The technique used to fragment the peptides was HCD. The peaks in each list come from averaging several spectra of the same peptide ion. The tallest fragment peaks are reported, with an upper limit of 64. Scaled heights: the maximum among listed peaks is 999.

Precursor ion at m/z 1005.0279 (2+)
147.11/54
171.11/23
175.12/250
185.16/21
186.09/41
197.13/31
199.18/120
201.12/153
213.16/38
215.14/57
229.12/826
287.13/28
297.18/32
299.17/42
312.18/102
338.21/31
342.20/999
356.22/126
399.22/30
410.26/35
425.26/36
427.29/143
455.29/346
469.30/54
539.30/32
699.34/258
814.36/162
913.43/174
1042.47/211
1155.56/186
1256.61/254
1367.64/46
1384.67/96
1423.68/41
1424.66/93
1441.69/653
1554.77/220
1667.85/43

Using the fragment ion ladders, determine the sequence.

The precursor is at m/z 1005.0279, its charge is 2+, and its neutral mass is 2008.041 Da.

y ions: C-terminus first, starting mass water plus a proton (19.018):
y1 175.12: +156.10 = R
y2 312.18: +137.06 = H
y3 425.26: +113.08 = L/I
y4 539.30: +114.04 = N
y(n) 699.34: +160.04 = tentatively C + G, order unknown
y(n) 814.36: +115.02 = D
y(n) 913.43: +99.07 = V
y(n) 1042.47: +129.04 = E
y(n) 1155.56: +113.09 = L/I
y(n) 1256.61: +101.05 = T
y(n) 1384.67: +128.06 = Q
y(n) 1441.69: +57.02 = G
y(n) 1554.77: +113.08 = L/I
y(n) 1667.85: +113.08 = L/I
Interval from the last y ion to the full peptide (MH+): 341.20 = residues not identified by this step

b ladder as read from the N-terminus, with a proton (1.007) as the base:
b2 229.12: +228.11 = tentatively D + L/I, or E + V, or M + P, order unknown
b3 342.20: +113.08 = L/I
b4 455.29: +113.09 = L/I

Result: <228.11>LLLGQTLEVD<160.04>NLHR, incomplete where a mass is shown. L is written for L/I.

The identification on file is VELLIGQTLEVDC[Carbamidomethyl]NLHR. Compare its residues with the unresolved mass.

The gap of 228.11 is VE, calculated 228.111.
The gap of 160.04 is C[Carbamidomethyl], calculated 160.031.
Calculated mass 2008.041 Da; observed 2008.041 Da.

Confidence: high, 99%
Peaks accounted for:
171.11 → IG internal
175.12 → y(1)
186.09 → GQ internal
197.13 → TL-H2O internal
201.12 → a(2)
215.14 → TL internal
229.12 → b(2)
287.13 → GQT internal
299.17 → IGQ internal
312.18 → y(2)
338.21 → ELL-H2O internal
342.20 → b(3)
356.22 → ELL internal
425.26 → y(3)
427.29 → a(4)
455.29 → b(4)
469.30 → ELLI internal
539.30 → y(4)
699.34 → y(5)
814.36 → y(6)
913.43 → y(7)
1042.47 → y(8)
1155.56 → y(9)
1256.61 → y(10)
1367.64 → y(11)-NH3
1384.67 → y(11)
1423.68 → y(12)-H2O
1424.66 → y(12)-NH3
1441.69 → y(12)
1554.77 → y(13)
1667.85 → y(14)